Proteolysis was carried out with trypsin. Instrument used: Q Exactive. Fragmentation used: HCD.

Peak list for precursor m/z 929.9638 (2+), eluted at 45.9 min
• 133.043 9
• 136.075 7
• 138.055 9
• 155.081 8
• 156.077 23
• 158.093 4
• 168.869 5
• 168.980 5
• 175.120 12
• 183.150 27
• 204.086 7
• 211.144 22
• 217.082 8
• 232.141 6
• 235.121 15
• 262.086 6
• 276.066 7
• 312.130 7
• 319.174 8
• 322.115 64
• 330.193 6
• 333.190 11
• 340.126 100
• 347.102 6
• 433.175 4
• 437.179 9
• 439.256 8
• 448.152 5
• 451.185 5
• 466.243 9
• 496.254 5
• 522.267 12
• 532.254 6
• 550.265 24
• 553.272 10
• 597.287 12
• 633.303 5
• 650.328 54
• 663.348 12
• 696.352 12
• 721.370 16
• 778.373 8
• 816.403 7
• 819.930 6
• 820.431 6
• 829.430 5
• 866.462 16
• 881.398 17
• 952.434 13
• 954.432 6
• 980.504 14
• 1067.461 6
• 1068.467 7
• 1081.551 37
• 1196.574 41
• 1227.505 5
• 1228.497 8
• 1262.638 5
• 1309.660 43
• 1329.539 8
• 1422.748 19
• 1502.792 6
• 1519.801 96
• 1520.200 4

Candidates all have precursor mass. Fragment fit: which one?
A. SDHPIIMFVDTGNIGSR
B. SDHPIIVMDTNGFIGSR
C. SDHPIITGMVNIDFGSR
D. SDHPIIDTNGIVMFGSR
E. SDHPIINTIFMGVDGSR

Choice D (SDHPIIDTNGIVMFGSR). Counting the matched b and y ions gives 10 for A, 10 for B, 11 for C, 18 for D and 10 for E.

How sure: 0.99
Interpreted peaks: 340.126 b(3), 1519.801 y(14), 322.115 b(3)-H2O, 1309.660 y(12), 1196.574 y(11), 1081.551 y(10), 183.150 int PI-CO, 550.265 b(5), 211.144 int PI, 1422.748 y(13), 866.462 y(8), 235.121 int HP, 980.504 y(9), 597.287 y(5), 175.120 y(1), 663.348 b(6), 522.267 a(5), 696.352 y(6), 437.179 b(4), 466.243 y(4), 319.174 y(3), 778.373 b(7), 439.256 int PIID, 217.082 int DT, 312.130 a(3), 820.431 y(15)-H2O(2+) iso1, 532.254 b(5)-H2O, 819.930 y(15)-H2O(2+), 1262.638 b(12), 158.093 y(1)-NH3